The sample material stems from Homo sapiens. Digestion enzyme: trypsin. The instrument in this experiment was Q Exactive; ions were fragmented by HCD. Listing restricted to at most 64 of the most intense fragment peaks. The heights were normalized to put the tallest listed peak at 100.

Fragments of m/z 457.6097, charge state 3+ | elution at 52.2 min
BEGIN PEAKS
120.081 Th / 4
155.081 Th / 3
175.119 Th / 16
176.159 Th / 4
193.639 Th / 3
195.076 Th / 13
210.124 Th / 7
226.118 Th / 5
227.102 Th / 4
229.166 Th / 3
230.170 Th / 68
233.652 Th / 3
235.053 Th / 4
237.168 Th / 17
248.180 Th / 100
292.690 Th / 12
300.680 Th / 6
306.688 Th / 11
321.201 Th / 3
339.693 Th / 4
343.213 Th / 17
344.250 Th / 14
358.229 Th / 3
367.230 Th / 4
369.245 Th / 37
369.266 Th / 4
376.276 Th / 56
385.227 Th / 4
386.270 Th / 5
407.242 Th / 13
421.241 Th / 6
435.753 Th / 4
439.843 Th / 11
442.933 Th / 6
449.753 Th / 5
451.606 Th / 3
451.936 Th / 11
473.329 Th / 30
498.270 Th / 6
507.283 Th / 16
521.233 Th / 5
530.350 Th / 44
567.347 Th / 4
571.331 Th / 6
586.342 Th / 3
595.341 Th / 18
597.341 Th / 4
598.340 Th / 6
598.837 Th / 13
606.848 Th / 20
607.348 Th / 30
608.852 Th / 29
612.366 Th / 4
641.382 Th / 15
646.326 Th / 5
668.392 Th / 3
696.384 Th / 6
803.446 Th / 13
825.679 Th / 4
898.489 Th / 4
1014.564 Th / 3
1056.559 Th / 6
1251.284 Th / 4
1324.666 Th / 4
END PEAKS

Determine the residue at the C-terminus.
K, that is, lysine.

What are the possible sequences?
[TMT6plex]-RPETQGPK[TMT6plex] (95%)

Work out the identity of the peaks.
b1²⁺ at 193.639 | whole tag at 230.170 | b2-NH3²⁺ at 233.652 | y2²⁺ at 237.168 | b3²⁺ at 306.688 | y1 at 376.276 | b1 at 386.270 | b5²⁺ at 421.241 | y6-H2O²⁺ at 435.753 | b6²⁺ at 449.753 | p-H2O³⁺ at 451.606 | p-NH3³⁺ at 451.936 | y2 at 473.329 | y3 at 530.350 | b3-NH3 at 595.341 | b3 at 612.366 | y4-NH3 at 641.382 | b4-NH3 at 696.384 | b6 at 898.489

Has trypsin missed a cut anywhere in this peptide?
No, none.